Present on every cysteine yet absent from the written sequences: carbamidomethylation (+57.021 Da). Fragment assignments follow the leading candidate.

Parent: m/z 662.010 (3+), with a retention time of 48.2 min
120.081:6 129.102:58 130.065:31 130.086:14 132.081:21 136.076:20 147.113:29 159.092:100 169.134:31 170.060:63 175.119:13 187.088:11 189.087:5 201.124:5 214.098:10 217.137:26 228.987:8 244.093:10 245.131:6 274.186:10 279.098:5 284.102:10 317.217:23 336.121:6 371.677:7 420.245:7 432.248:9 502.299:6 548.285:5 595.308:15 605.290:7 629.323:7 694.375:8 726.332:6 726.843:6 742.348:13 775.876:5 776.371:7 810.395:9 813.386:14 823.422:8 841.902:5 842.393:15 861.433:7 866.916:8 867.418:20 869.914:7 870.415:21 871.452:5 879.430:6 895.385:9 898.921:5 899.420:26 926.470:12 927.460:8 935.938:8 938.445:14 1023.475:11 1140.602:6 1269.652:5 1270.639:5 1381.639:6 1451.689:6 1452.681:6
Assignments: 870.415 (y15-NH3++); 813.386 (y7+); 742.348 (y6+); 175.119 (y1+); 926.470 (y8+); 927.460 (b8-H2O+); 605.290 (y5+); 371.677 (y6++); 1140.602 (y10+); 1269.652 (y11+)
Call: VKDQMLETILAHEDVSR
P(correct): 90%
Other candidates: n/a
Theoretical neutral mass: 1983.0095 Da | Explained intensity: 12% | Cleavages seen: 7 of 16 | Precursor neutral mass: 1983.008 Da

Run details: The sample: organism: Metallosphaera javensis and Candidatus Micrarchaeota ARM-1; material: whole cells; treatment: co-culture with symbiont ARM-1. Digestion was done with trypsin. Instrument used: Orbitrap Exploris 480. Fragmentation used: HCD.